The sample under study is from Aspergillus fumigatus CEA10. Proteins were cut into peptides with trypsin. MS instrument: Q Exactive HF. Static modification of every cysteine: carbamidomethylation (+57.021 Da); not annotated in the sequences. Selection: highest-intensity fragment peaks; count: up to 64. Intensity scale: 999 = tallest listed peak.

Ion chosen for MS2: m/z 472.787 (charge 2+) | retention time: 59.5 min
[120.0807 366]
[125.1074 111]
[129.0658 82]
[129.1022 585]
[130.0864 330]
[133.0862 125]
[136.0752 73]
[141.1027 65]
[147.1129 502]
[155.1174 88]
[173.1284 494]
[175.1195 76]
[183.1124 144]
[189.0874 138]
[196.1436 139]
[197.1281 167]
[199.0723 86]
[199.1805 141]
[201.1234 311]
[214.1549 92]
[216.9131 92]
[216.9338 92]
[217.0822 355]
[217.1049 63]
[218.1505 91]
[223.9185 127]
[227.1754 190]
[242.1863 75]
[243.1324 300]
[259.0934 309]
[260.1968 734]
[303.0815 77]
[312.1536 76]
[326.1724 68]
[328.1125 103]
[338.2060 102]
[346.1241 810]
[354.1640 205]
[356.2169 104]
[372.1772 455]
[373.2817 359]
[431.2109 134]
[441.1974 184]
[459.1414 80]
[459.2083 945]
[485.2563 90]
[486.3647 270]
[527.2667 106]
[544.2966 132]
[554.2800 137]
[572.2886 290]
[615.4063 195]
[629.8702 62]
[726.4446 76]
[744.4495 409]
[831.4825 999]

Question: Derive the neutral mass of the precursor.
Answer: Evaluating 2 × (m/z − 1.00728) gives 943.559 Da.

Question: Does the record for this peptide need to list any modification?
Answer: None.

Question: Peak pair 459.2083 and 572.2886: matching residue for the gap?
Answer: That is a gap of 113.0803, so it matches leucine or isoleucine (L/I) (residue mass 113.0841).

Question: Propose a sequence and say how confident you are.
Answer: LSEELILK
Certainty: 0.99

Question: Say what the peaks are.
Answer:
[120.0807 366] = unassigned
[125.1074 111] = unassigned
[129.0658 82] = unassigned
[129.1022 585] = y_1-H2O
[130.0864 330] = y_1-NH3
[133.0862 125] = unassigned
[136.0752 73] = unassigned
[141.1027 65] = unassigned
[147.1129 502] = y_1
[155.1174 88] = unassigned
[173.1284 494] = a_2
[175.1195 76] = unassigned
[183.1124 144] = b_2-H2O
[189.0874 138] = int SE-CO
[196.1436 139] = unassigned
[197.1281 167] = unassigned
[199.0723 86] = int SE-H2O
[199.1805 141] = int LI-CO
[201.1234 311] = b_2
[214.1549 92] = unassigned
[216.9131 92] = unassigned
[216.9338 92] = unassigned
[217.0822 355] = int SE
[217.1049 63] = unassigned
[218.1505 91] = unassigned
[223.9185 127] = unassigned
[227.1754 190] = int LI
[242.1863 75] = y_2-H2O
[243.1324 300] = int EL
[259.0934 309] = int EE
[260.1968 734] = y_2
[303.0815 77] = unassigned
[312.1536 76] = b_3-H2O
[326.1724 68] = unassigned
[328.1125 103] = int SEE-H2O
[338.2060 102] = int ELI-H2O
[346.1241 810] = int SEE
[354.1640 205] = int EEL-H2O
[356.2169 104] = int ELI
[372.1772 455] = int EEL
[373.2817 359] = y_3
[431.2109 134] = a_4
[441.1974 184] = b_4-H2O
[459.1414 80] = unassigned
[459.2083 945] = b_4
[485.2563 90] = unassigned
[486.3647 270] = y_4
[527.2667 106] = unassigned
[544.2966 132] = a_5
[554.2800 137] = b_5-H2O
[572.2886 290] = b_5
[615.4063 195] = y_5
[629.8702 62] = unassigned
[726.4446 76] = y_6-H2O
[744.4495 409] = y_6
[831.4825 999] = y_7

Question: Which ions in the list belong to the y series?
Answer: y1, y2, y3, y4, y5, y6 and y7.

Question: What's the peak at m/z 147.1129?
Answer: Ion: y_1. m/z: 147.1129. Corresponds to the last residue (K), charge 1+.

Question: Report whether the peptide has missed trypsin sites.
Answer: Zero missed sites.